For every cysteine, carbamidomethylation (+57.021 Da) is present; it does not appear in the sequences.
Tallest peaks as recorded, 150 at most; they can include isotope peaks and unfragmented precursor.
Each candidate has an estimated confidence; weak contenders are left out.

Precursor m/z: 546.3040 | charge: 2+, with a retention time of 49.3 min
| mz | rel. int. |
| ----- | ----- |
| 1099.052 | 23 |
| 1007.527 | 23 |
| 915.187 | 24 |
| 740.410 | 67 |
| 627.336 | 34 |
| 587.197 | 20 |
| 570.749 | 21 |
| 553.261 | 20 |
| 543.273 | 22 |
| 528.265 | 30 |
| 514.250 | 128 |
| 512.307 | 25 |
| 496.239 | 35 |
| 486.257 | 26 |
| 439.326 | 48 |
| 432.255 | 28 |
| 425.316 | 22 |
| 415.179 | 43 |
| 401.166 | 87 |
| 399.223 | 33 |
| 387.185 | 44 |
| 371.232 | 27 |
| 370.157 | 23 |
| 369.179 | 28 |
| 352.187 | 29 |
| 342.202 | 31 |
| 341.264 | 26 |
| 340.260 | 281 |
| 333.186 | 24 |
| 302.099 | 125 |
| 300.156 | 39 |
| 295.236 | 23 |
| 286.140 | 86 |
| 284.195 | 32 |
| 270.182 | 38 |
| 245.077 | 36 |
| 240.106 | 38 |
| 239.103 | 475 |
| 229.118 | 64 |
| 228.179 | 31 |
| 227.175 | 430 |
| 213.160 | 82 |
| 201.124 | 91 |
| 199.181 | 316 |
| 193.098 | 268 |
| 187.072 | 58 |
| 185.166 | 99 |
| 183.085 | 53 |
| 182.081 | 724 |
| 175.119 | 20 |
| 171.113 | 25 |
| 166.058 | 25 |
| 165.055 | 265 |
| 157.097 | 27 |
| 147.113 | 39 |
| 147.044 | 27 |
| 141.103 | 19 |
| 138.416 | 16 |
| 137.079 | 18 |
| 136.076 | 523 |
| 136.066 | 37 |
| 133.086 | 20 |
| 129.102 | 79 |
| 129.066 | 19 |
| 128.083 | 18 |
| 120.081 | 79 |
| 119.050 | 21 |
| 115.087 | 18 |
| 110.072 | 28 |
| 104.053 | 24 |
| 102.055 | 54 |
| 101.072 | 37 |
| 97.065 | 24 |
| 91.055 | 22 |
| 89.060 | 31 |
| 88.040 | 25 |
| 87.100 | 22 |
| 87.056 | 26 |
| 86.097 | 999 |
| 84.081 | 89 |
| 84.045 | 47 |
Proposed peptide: IILVGEDLGY (near certain, 99%)
Molecular formula: C51H82N10O16
Calculated mass: 1090.5910 Da
Error: +2.2 ppm
Explained intensity: 71%
Backbone bonds with an ion: 6 of 9
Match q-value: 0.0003
Source protein: LUD domain-containing protein (ANACAC_01361, B0MCR9)
Residues the ladder does not order: G5-D7
Peak assignments: immonium E-H2O 84.045, immonium L/I 86.097, immonium L/I+i 87.100, immonium D 88.040, immonium E 102.055, internal-VG-CO 129.102, immonium Y 136.076, immonium Y+i 137.079, internal-VG 157.097, internal-LG 171.113, y1 182.081, y1+i 183.085, internal-LV-CO 185.166, internal-GE 187.072, a2 199.181, internal-DL-CO 201.124, internal-LV 213.160, b2 227.175, b2+i 228.179, internal-DL 229.118, y2 239.103, y2+i 240.106, internal-ED 245.077, internal-LVG 270.182, internal-VGE 286.140, internal-GED 302.099, b3 340.260, b3+i 341.264, y3 352.187, internal-LVGE 399.223, internal-VGED 401.166, b4 439.326

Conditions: The study's record names Anaerostipes caccae and Pseudoramibacter alactolyticus. Proteomics of the chain-elongating bacteria Pseudoramibacter alactolyticus and Anaerostipes caccae grown on lactate with added acetate. For P. alactolyticus, the effect of leaving out acetate on the soluble proteome was also tested by comparing cultures grown on lactate with and without acetate. Sample details: material: cells; time: mid-exponential phase. The proteins were cleaved with trypsin. The peptide ions were fragmented by HCD; the mass spectrometer was Q Exactive.